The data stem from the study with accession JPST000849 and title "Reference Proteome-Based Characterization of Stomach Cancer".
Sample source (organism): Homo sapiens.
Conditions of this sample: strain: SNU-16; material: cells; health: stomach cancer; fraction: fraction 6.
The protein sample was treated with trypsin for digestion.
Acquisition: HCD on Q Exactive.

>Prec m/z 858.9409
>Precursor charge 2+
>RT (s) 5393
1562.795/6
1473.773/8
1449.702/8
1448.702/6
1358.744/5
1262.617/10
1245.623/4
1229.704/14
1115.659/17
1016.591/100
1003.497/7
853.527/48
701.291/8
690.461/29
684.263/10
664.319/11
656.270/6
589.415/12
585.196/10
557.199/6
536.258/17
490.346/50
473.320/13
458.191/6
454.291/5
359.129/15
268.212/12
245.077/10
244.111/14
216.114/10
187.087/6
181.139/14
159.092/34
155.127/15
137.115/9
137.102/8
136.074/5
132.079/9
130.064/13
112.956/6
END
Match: GWDENVYYTVPLVR[+6.0201], probability 99%
Theoretical neutral mass: 1715.8615 Da
Precursor mass error: +3.4 ppm
Share of listed intensity explained: 70%
Source protein: Protein NipSnap homolog 1 (NIPSNAP1, Q9BPW8)
Observed mass: 1715.867 Da
Order not shown by the fragments: G1-W2, P11-V13
Peak annotations: 1016.591 y8; 490.346 y4; 853.527 y7; 159.092 Imm-W; 690.461 y6; 1115.659 y9; 1229.704 y10; 181.139 y1; 244.111 b2; 473.320 y4-NH3; 589.415 y5; 585.196 b5-NH3; 245.077 int(DE); 684.263 b6-NH3; 216.114 a2; 1473.773 y12; 701.291 b6; 458.191 int(DENV); 136.074 Imm-Y; 1358.744 y11